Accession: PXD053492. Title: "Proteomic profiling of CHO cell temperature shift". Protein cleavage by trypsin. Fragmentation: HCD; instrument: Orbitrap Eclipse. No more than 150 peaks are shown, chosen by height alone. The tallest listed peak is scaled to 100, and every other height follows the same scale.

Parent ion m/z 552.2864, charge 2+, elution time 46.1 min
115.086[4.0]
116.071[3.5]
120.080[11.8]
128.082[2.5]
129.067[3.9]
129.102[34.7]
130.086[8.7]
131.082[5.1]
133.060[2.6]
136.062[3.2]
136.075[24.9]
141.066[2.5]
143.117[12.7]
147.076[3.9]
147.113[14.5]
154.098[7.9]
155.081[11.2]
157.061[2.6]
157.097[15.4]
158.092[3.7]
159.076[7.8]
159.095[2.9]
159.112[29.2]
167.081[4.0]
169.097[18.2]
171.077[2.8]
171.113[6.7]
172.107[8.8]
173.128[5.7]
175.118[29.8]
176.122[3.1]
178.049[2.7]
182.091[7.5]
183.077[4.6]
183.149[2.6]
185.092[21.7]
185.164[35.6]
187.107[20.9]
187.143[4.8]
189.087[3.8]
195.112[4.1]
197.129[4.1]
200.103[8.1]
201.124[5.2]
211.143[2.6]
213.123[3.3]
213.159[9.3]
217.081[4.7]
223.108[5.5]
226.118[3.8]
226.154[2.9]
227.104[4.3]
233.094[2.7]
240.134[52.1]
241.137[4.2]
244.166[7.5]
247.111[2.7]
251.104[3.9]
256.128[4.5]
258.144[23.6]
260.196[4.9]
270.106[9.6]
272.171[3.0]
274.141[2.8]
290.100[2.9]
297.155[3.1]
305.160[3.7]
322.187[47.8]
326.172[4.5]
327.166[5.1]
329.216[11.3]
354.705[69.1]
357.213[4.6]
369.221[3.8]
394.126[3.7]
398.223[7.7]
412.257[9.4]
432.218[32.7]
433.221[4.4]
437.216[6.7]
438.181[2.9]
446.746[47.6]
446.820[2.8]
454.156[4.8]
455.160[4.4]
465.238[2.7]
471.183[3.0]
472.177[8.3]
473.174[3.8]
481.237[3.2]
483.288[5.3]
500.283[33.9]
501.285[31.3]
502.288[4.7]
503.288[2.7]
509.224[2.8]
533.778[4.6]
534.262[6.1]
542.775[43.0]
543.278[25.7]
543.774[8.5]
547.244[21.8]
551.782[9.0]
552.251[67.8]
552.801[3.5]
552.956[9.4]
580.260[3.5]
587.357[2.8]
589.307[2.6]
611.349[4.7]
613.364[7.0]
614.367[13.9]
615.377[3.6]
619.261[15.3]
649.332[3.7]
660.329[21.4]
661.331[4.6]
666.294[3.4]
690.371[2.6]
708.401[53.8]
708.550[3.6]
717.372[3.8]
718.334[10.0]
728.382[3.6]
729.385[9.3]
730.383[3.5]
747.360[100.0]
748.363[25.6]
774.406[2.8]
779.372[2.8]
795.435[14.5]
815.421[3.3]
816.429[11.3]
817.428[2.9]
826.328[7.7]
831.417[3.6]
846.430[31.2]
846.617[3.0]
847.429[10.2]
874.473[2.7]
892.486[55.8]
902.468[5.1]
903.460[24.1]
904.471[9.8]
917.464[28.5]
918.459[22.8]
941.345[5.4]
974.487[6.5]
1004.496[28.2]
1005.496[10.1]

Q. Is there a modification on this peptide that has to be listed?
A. Modifications to report: none.

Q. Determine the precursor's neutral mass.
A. Subtract 1.00728 from the m/z and multiply the result by 2: 1102.558 Da.

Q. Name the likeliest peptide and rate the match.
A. VSAVSIDGAER (99%)

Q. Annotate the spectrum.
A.
175.12: y1
432.22: y4
547.24: y5
660.33: y6
747.36: y7
846.43: y8
917.46: y9
1004.50: y10
187.11: b2
258.14: b3
357.21: b4
158.09: y1-NH3
169.10: b2-H2O
240.13: b3-H2O
159.11: a2
329.22: a4
176.12: y1+i
241.14: b3-H2O+i
433.22: y4+i
661.33: y6+i
748.36: y7+i
847.43: y8+i
918.46: y9+i
1005.50: y10+i
Further peaks fit a co-eluting peptide: VIPSPQAPAPK (2+, m/z 552.82): y1 147.11, b2 213.16, y2 244.17, y4 412.26, y5 483.29, y6 611.35, y7 708.40, y8 795.44, y9 892.49